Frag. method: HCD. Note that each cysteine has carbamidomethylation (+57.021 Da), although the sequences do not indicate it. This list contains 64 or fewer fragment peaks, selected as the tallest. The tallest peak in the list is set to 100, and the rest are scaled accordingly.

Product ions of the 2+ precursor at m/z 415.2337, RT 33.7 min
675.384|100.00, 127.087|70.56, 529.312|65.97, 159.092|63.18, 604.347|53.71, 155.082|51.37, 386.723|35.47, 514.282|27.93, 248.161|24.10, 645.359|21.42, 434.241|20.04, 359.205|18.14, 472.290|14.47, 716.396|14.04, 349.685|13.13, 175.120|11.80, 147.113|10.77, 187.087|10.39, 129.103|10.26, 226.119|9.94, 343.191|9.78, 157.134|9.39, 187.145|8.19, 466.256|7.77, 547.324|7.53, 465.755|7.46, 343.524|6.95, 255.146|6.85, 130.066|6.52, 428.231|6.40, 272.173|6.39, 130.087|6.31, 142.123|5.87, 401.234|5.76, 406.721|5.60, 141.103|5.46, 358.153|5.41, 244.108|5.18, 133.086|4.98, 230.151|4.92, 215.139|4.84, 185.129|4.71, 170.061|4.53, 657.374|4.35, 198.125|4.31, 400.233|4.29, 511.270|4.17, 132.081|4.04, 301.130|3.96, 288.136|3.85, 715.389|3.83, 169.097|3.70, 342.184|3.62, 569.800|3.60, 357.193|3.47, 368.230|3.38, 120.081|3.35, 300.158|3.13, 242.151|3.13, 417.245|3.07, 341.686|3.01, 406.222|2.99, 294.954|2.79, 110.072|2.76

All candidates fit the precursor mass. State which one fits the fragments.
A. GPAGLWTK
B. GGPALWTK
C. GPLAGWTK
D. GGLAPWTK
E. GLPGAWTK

(A)

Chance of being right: 0.99
Peak assignments: 127.09 is a2 | 129.10 is y1-H2O | 130.09 is y1-NH3 | 141.10 is internal PA-CO | 147.11 is y1 | 155.08 is b2 | 159.09 is Imm-W | 169.10 is internal PA | 198.13 is a3 | 226.12 is b3 | 230.15 is y2-H2O | 242.15 is internal AGL | 248.16 is y2 | 288.14 is internal WT | 357.19 is internal GLW | 386.72 is y7++ | 406.72 is precursor-NH3++ | 428.23 is internal AGLW | 434.24 is y3 | 529.31 is y4-H2O | 547.32 is y4 | 604.35 is y5 | 657.37 is y6-H2O | 675.38 is y6